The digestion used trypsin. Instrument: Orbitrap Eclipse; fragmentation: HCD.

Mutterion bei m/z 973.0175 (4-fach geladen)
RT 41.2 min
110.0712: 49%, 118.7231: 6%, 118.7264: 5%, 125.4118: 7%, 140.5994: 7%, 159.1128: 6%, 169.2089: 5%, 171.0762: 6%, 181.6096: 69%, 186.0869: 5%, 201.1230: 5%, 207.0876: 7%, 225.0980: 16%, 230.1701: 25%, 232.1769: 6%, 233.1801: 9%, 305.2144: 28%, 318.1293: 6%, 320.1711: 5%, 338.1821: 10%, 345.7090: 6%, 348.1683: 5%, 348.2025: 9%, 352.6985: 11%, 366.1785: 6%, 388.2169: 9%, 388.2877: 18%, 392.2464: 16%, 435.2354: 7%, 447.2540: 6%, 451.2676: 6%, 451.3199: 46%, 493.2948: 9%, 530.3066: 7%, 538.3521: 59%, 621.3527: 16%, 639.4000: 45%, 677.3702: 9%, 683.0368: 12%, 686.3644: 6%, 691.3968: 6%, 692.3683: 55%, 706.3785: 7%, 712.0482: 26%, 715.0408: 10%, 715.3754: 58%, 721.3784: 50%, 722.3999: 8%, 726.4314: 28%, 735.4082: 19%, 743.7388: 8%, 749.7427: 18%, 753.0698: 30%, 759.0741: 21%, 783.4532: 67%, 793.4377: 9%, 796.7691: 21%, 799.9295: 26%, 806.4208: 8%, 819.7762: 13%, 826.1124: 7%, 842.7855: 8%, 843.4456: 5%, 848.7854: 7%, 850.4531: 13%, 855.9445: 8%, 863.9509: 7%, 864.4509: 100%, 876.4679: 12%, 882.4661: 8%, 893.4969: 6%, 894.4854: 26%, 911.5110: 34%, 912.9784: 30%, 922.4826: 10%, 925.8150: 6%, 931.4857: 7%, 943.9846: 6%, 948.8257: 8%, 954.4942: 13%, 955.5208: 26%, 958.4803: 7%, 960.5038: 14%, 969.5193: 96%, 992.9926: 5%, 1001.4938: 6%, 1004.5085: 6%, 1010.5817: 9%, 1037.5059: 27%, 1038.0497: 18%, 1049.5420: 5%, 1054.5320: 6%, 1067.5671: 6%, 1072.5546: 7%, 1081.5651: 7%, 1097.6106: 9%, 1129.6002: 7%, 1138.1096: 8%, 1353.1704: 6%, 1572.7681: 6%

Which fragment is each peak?
451.3199 y1; 538.3521 y2; 639.4000 y3; 726.4314 y4; 783.4532 y5; 911.5110 y6; 1010.5817 y7; 1097.6106 y8; 392.2464 b1; 493.2948 b2; 621.3527 b3; 722.3999 b4; 793.4377 b5; 922.4826 b6; 1037.5059 b7; 735.4082 b8^2+; 799.9295 b9^2+; 864.4509 b10^2+; 912.9784 b11^2+; 969.5193 b12^2+; 1038.0497 b13^2+; 692.3683 b13^3+; 1081.5651 b14^2+; 721.3784 b14^3+; 1138.1096 b15^2+; 759.0741 b15^3+; 796.7691 b16^3+; 931.4857 b20^3+; 960.5038 b21^3+; 893.4969 y6-18; 894.4854 y6-17; 447.2540 y6-18^2+; 855.9445 b10-17^2+; 1072.5546 b14-18^2+; 1129.6002 b15-17^2+; 186.0869 internal-QG; 201.1230 internal-SI; 207.0876 internal-HS-18; 225.0980 internal-HS; 318.1293 internal-STE; 320.1711 internal-LHS-18; 338.1821 internal-LHS; 348.2025 internal-PLH; 435.2354 internal-PLHS; 451.2676 internal-LHSI; 691.3968 internal-K[TMTpro]EE; 806.4208 internal-EDK[TMTpro]E; 110.0712 H immonium; 305.2144 tag ion

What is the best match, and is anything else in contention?
[TMTpro]-STQTAEDK[TMTpro]EEPLHSIISSTESVQGSTSK[TMTpro]
Assignment confidence: 99%